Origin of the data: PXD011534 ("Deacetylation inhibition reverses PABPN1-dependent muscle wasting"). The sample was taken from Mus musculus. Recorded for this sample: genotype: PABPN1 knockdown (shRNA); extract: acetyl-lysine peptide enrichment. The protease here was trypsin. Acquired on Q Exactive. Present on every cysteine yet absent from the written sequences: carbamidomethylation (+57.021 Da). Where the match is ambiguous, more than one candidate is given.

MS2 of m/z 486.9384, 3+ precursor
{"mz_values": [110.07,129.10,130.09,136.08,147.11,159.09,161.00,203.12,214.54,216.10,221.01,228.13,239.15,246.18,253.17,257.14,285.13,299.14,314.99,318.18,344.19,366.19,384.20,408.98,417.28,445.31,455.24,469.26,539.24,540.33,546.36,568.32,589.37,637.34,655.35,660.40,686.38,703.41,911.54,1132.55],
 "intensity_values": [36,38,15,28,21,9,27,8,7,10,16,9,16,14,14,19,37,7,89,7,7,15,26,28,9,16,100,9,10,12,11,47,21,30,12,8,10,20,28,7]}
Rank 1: HFVALSTNTAK[Carbamyl]VK
How sure: 90%
Mods: carbamylation on K11; Monoisotopic mass: 1457.7991 Da; Mass error: -3.9 ppm; Intensity explained: 59%; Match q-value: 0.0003; Precursor neutral mass: 1457.793 Da
Matched peaks:
mz,ion
110.07,immonium H
129.10,y1-H2O
130.09,y1-NH3
147.11,y1
216.10,int. TN
246.18,y2
257.14,a2
285.13,b2
318.18,int. FVA
344.19,int. TAK[Carbamyl]
366.19,b3-H2O
384.20,b3
417.28,y3
455.24,b4
540.33,a5
568.32,b5
589.37,y5
637.34,b6-H2O
655.35,b6
686.38,y6-NH3
703.41,y6